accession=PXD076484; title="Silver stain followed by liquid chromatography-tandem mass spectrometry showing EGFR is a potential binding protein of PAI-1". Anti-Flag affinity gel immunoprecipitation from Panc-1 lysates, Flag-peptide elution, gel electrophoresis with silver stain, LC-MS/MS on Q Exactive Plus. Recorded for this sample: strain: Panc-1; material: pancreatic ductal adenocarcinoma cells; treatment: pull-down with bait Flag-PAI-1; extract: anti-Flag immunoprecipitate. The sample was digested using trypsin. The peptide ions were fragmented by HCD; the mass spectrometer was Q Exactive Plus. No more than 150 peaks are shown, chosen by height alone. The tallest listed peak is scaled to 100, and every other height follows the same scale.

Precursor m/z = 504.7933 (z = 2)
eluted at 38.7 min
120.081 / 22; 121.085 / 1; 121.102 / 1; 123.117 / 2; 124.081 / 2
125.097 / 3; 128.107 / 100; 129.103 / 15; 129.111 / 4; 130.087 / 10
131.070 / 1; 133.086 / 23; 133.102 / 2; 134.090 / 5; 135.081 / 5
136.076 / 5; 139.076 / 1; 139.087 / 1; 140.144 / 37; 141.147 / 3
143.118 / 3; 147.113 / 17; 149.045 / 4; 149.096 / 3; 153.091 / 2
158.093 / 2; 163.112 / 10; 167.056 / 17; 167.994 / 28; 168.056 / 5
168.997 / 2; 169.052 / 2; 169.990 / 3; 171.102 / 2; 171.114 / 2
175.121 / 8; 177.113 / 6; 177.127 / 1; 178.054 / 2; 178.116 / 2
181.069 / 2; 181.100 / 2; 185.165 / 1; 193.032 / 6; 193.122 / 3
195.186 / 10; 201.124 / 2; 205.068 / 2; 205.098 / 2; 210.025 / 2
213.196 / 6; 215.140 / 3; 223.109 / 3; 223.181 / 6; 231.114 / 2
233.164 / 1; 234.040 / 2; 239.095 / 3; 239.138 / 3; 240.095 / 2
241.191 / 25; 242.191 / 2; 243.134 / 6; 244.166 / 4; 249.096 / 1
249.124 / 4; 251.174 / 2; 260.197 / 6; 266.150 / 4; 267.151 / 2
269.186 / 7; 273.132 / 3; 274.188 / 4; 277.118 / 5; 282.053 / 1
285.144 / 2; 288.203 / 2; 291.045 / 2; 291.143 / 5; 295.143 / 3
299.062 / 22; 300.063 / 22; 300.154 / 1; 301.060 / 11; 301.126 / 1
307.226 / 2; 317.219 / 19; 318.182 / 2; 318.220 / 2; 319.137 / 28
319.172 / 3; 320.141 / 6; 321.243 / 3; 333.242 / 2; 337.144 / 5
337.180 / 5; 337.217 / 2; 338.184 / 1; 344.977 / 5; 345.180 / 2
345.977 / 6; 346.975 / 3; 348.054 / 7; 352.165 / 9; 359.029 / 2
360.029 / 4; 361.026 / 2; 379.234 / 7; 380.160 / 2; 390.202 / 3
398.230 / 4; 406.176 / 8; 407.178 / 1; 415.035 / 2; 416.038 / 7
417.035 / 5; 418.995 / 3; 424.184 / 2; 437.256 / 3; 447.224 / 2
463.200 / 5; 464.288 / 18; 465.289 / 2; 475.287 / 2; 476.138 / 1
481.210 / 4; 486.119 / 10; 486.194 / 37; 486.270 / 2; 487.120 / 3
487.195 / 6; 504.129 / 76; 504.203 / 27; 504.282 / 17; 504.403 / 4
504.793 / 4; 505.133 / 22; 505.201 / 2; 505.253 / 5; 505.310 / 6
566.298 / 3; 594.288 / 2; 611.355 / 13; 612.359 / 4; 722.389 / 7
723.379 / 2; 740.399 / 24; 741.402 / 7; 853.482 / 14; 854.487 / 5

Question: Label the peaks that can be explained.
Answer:
120.081  imm(F)
121.085  imm(F) M+1
128.107  a1
129.103  y1-H2O
129.111  a1 M+1
130.087  y1-NH3
147.113  y1
241.191  a2
251.174  b2-H2O
260.197  y2
269.186  b2
317.219  y3
318.182  internal FGL
318.220  y3 M+1
352.165  internal FFG
390.202  internal LEF
398.230  b3
406.176  internal EFF-H2O
407.178  internal EFF-H2O M+1
424.184  internal EFF
464.288  y4
465.289  y4 M+1
481.210  internal EFFG
504.793  precursor++
611.355  y5
612.359  y5 M+1
722.389  y6-H2O
723.379  y6-NH3
740.399  y6
741.402  y6 M+1
853.482  y7
854.487  y7 M+1

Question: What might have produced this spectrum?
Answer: [Acetyl]-ILEFFGLK (prob. 90%)

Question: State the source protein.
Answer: Protein disulfide-isomerase (P4HB, P07237), residues 301 to 308.

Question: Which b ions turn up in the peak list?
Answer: b2 and b3.

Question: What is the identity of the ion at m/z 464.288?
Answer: For m/z 464.288, the assignment is y4: the last 4 residues (FGLK), charge 1+.